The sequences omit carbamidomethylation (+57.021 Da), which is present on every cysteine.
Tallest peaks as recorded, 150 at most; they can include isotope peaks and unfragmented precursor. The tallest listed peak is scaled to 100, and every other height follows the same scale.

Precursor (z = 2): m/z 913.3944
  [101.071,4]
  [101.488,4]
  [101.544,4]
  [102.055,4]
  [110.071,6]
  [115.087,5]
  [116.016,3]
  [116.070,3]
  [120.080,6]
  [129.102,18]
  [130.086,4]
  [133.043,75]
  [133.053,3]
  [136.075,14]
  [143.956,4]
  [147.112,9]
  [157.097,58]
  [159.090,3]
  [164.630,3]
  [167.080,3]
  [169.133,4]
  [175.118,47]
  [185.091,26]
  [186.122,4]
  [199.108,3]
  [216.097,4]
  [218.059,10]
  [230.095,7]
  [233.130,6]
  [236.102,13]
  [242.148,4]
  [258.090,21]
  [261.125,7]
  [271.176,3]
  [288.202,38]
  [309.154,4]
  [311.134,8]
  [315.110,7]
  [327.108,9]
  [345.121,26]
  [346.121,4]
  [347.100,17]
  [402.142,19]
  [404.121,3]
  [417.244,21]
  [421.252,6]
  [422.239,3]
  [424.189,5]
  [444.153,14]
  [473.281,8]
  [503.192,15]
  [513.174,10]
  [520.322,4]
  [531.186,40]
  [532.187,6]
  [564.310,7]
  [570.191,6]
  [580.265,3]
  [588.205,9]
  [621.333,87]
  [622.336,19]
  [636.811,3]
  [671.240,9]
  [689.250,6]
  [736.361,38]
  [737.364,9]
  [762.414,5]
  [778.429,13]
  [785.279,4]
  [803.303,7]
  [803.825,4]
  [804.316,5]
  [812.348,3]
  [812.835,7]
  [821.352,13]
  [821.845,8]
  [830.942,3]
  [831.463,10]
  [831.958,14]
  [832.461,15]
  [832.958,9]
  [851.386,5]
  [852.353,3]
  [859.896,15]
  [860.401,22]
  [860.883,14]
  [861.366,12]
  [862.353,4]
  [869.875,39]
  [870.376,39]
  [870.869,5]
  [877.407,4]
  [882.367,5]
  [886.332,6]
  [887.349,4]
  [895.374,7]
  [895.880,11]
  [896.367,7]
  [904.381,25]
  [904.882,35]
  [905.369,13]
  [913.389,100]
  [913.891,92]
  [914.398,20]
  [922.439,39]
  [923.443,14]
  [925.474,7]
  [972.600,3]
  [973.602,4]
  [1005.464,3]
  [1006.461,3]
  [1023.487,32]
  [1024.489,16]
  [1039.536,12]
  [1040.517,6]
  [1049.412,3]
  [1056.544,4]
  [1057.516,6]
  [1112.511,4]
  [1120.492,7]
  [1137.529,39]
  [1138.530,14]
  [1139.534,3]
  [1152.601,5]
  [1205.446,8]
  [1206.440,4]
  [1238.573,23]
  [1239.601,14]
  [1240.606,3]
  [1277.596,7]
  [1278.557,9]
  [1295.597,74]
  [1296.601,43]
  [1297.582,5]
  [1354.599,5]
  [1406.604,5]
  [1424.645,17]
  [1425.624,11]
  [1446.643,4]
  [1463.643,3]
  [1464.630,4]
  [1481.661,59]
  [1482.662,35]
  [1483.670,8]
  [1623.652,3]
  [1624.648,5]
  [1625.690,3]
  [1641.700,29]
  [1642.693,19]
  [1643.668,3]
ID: SPCGEGTNTWDGFELR
Confidence: high, 99%
Modifications: only the fixed ones
Measured neutral mass: 1824.774 Da
Explained peaks: 913.389 (precursor++) | 913.891 (precursor++ M+1) | 621.333 (y5+) | 133.043 (imm C(cam)) | 1295.597 (y11+) | 1481.661 (y13+) | 157.097 (a2+) | 175.118 (y1+) | 1296.601 (y11+ M+1) | 531.186 (b5+) | 869.875 (y15++) | 922.439 (y7+) | 870.376 (y15++ M+1) | 1137.529 (y9+) | 736.361 (y6+) | 288.202 (y2+) | 1482.662 (y13+ M+1) | 904.882 (precursor-NH3++) | 1023.487 (y8+) | 1641.700 (y14+) | 185.091 (b2+) | 345.121 (b3+) | 904.381 (precursor-H2O++) | 1238.573 (y10+) | 258.090 (PC internal) | 417.244 (y3+) | 914.398 (precursor++ M+2) | 1642.693 (y14+ M+1) | 402.142 (b4+) | 622.336 (y5+ M+1) | 1424.645 (y12+) | 347.100 (CGE internal) | 1024.489 (y8+ M+1) | 503.192 (a5+) | 1138.530 (y9+ M+1) | 923.443 (y7+ M+1) | 444.153 (PCGE internal) | 821.352 (y14++) | 861.366 (y15-NH3++) | 513.174 (b5-H2O+) | 218.059 (CG internal) | 327.108 (b3-H2O+) | 737.364 (y6+ M+1) | 671.240 (b7-H2O+) | 588.205 (b6+) | 1483.670 (y13+ M+2) | 1205.446 (b11+) | 803.303 (b8+) | 1277.596 (y11-H2O+) | 564.310 (y4+) | 812.835 (y14-NH3++) | 230.095 (PC-CO internal) | 1120.492 (y9-NH3+) | 315.110 (PCG internal) | 120.080 (imm F) | 689.250 (b7+) | 532.187 (b5+ M+1) | 570.191 (b6-H2O+) | 886.332 (b9-H2O+) | 216.097 (TN internal) | 1464.630 (y13-NH3+) | 1206.440 (b11+ M+1) | 785.279 (b8-H2O+) | 102.055 (imm E) | 346.121 (b3+ M+1) | 1463.643 (y13-H2O+) | 271.176 (y2-NH3+) | 159.090 (imm W) | 1139.534 (y9+ M+2) | 404.121 (CGEG internal) | 167.080 (b2-H2O+) | 812.348 (y14-H2O++)

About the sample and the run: Material from Marchantia polymorpha was analysed. Conditions of this sample: run type: fraction series; material: thallus with rhizoids; pooled conditions: Tak-1, Tak-2, Mpfer-1, Mpmri-1; extract: strong cation exchange fractionation; fraction: SCX fraction 8. The peptides come from proteins digested with trypsin. MS instrument: Q Exactive Plus | fragmentation: HCD.